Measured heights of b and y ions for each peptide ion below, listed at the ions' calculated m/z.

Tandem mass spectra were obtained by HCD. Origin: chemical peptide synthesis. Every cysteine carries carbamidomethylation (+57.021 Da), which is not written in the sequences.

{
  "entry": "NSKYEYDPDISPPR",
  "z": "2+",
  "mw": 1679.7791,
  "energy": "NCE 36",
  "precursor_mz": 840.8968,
  "MZ": [175.119, 202.082, 272.172, 330.177, 369.224, 456.257, 493.241, 569.341, 622.283, 684.367, 740.359, 781.420, 896.447, 900.373, 1059.510, 1188.553, 1351.616],
  "relInt": [4, 4, 2, 4, 12, 8, 10, 32, 4, 2, 2, 100, 7, 2, 10, 13, 15],
  "label": ["y(1)", "b(2)", "y(2)", "b(3)", "y(3)", "y(4)", "b(4)", "y(5)", "b(5)", "y(6)", "y(12)²⁺", "y(7)", "y(8)", "b(7)", "y(9)", "y(10)", "y(11)"]
}

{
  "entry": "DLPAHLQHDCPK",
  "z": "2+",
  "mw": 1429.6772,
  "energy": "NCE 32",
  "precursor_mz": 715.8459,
  "MZ": [147.113, 229.118, 244.166, 326.171, 397.208, 404.196, 517.745, 519.223, 534.267, 553.264, 601.790, 647.351, 656.282, 658.332, 775.410, 784.341, 897.425, 912.469, 1027.496, 1034.484, 1105.521, 1187.526, 1202.573],
  "relInt": [5, 6, 25, 7, 2, 17, 31, 8, 6, 5, 100, 6, 13, 14, 4, 17, 25, 3, 4, 14, 10, 6, 12],
  "label": ["y(1)", "b(2)", "y(2)", "b(3)", "b(4)", "y(3)", "y(8)²⁺", "y(4)", "b(5)", "y(9)²⁺", "y(10)²⁺", "b(6)", "y(5)", "y(11)²⁺", "b(7)", "y(6)", "y(7)", "b(8)", "b(9)", "y(8)", "y(9)", "b(10)", "y(10)"]
}

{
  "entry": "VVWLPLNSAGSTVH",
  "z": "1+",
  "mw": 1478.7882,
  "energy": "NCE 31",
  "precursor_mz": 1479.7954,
  "MZ": [156.077, 199.144, 385.223, 443.225, 498.307, 500.246, 571.283, 658.315, 772.358, 982.495, 1095.579, 1281.659],
  "relInt": [19, 6, 37, 9, 12, 19, 12, 17, 21, 100, 13, 14],
  "label": ["y(1)", "b(2)", "b(3)", "y(4)", "b(4)", "y(5)", "y(6)", "y(7)", "y(8)", "y(10)", "y(11)", "y(12)"]
}

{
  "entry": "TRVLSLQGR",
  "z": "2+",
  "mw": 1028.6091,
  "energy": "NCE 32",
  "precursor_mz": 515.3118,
  "MZ": [175.119, 560.315, 670.425, 673.399, 772.468, 798.483],
  "relInt": [25, 50, 25, 50, 100, 25],
  "label": ["y(1)", "y(5)", "b(6)", "y(6)", "y(7)", "b(7)"]
}

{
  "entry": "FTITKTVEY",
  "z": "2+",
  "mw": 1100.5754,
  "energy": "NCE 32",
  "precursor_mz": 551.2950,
  "MZ": [182.081, 249.123, 311.124, 362.207, 410.192, 427.237, 460.758, 463.255, 511.240, 591.350, 639.335, 692.398, 740.383, 791.466, 853.467, 920.509, 954.514],
  "relInt": [100, 71, 11, 1, 2, 1, 2, 8, 4, 4, 25, 8, 53, 5, 41, 6, 14],
  "label": ["y(1)", "b(2)", "y(2)", "b(3)", "y(3)", "y(7)²⁺", "b(8)²⁺", "b(4)", "y(4)", "b(5)", "y(5)", "b(6)", "y(6)", "b(7)", "y(7)", "b(8)", "y(8)"]
}

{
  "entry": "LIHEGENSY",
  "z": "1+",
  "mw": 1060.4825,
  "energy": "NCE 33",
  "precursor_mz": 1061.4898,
  "MZ": [364.234, 383.156, 493.277, 550.298, 679.341, 698.263, 793.384, 835.322, 880.416, 948.406],
  "relInt": [100, 2, 38, 17, 27, 6, 16, 82, 11, 6],
  "label": ["b(3)", "y(3)", "b(4)", "b(5)", "b(6)", "y(6)", "b(7)", "y(7)", "b(8)", "y(8)"]
}

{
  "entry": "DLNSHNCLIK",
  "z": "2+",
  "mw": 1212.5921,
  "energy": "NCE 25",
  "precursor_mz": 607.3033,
  "MZ": [147.113, 229.118, 260.197, 343.161, 373.281, 392.710, 421.167, 430.193, 436.226, 477.709, 493.248, 533.312, 534.251, 549.790, 567.252, 647.354, 681.295, 784.413, 841.326, 871.445, 954.410, 985.488, 1067.494],
  "relInt": [54, 30, 24, 15, 5, 9, 9, 8, 14, 13, 100, 10, 3, 64, 13, 32, 9, 37, 16, 45, 43, 40, 52],
  "label": ["y(1)", "b(2)", "y(2)", "b(3)", "y(3)", "y(6)²⁺", "b(7)²⁺", "b(4)", "y(7)²⁺", "b(8)²⁺", "y(8)²⁺", "y(4)", "b(9)²⁺", "y(9)²⁺", "b(5)", "y(5)", "b(6)", "y(6)", "b(7)", "y(7)", "b(8)", "y(8)", "b(9)"]
}

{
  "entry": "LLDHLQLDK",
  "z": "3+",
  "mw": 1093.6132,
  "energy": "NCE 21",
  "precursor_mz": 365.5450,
  "MZ": [147.113, 227.175, 262.140, 375.224, 377.216, 434.730, 479.261, 491.272, 503.282, 616.366, 720.404, 753.425, 868.452],
  "relInt": [5, 4, 3, 4, 19, 64, 3, 100, 5, 9, 2, 2, 1],
  "label": ["y(1)", "b(2)", "y(2)", "y(3)", "y(6)²⁺", "y(7)²⁺", "b(4)", "y(8)²⁺", "y(4)", "y(5)", "b(6)", "y(6)", "y(7)"]
}

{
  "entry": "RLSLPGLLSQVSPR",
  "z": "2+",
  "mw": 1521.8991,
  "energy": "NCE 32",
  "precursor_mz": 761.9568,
  "MZ": [175.119, 470.309, 1053.605, 1251.742, 1366.805],
  "relInt": [33, 33, 100, 33, 33],
  "label": ["y(1)", "b(4)", "y(10)", "b(12)", "y(13)"]
}

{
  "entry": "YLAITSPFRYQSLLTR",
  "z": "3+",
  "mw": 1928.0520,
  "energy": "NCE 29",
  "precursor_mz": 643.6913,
  "MZ": [175.119, 277.155, 348.192, 640.859, 684.375, 734.899, 791.441, 826.960, 827.454, 883.502],
  "relInt": [2, 25, 16, 9, 16, 48, 27, 100, 96, 7],
  "label": ["y(1)", "b(2)", "b(3)", "y(10)²⁺", "y(11)²⁺", "y(12)²⁺", "y(13)²⁺", "y(14)²⁺", "b(14)²⁺", "y(15)²⁺"]
}

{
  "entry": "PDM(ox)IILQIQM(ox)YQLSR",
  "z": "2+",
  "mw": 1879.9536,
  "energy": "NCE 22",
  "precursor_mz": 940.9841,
  "MZ": [262.151, 360.122, 375.235, 473.206, 503.294, 586.291, 666.357, 699.375, 813.392, 827.433, 940.517, 1054.535, 1182.594, 1295.678],
  "relInt": [10, 5, 10, 15, 5, 20, 5, 15, 5, 10, 100, 15, 20, 20],
  "label": ["y(2)", "b(3)", "y(3)", "b(4)", "y(4)", "b(5)", "y(5)", "b(6)", "y(6)", "b(7)", "b(8)", "y(8)", "y(9)", "y(10)"]
}

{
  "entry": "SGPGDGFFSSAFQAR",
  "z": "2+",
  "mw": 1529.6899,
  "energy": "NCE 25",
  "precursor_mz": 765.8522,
  "MZ": [175.119, 242.114, 246.156, 299.135, 374.215, 414.162, 471.183, 521.283, 592.320, 618.252, 679.352, 693.826, 722.336, 852.352, 913.453, 1010.421, 1060.521, 1117.542, 1232.569, 1285.548, 1289.591, 1356.585],
  "relInt": [3, 2, 4, 5, 6, 18, 2, 7, 6, 9, 11, 100, 11, 3, 38, 2, 11, 27, 7, 1, 4, 1],
  "label": ["y(1)", "b(3)", "y(2)", "b(4)", "y(3)", "b(5)", "b(6)", "y(4)", "y(5)", "b(7)", "y(6)", "y(13)²⁺", "y(14)²⁺", "b(9)", "y(8)", "b(11)", "y(9)", "y(10)", "y(11)", "b(13)", "y(12)", "b(14)"]
}